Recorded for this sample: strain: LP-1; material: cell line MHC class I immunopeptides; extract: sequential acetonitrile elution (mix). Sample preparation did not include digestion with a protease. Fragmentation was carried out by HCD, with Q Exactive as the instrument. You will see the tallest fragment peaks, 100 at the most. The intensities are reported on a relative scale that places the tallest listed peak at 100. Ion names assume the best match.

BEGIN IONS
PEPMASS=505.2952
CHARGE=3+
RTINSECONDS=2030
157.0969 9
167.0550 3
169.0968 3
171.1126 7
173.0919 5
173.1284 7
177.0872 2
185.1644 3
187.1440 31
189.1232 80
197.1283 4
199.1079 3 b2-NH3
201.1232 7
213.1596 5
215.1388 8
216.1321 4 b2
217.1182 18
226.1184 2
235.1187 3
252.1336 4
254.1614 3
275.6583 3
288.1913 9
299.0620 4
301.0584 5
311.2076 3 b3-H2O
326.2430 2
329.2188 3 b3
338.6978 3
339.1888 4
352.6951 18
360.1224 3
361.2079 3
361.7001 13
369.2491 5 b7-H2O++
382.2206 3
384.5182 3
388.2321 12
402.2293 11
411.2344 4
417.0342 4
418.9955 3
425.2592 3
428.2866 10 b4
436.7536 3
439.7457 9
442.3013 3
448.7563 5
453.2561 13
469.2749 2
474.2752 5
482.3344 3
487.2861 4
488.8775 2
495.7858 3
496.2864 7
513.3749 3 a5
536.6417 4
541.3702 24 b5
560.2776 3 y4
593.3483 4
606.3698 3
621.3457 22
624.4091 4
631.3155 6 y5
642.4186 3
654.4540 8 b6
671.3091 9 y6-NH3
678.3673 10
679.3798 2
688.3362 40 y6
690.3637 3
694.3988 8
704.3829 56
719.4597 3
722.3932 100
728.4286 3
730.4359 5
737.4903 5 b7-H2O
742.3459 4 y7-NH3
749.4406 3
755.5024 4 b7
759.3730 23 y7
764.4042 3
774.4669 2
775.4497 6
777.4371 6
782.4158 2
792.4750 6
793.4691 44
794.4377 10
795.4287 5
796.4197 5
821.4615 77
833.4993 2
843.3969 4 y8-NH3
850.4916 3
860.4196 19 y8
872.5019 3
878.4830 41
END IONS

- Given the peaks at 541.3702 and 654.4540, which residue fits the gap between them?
  Observed difference: 113.0838. Matching residue: leucine or isoleucine (L/I). Residue mass: 113.0841.

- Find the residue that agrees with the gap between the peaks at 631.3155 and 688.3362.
  A difference of 57.0207 is observed; it matches glycine (G), residue mass 57.0215.

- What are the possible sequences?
  SKLVIITAGARQQE, 0.99

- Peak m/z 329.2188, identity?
  The ion b3 gives the peak at m/z 329.2188; it corresponds to the first 3 residues (SKL), charge 1+.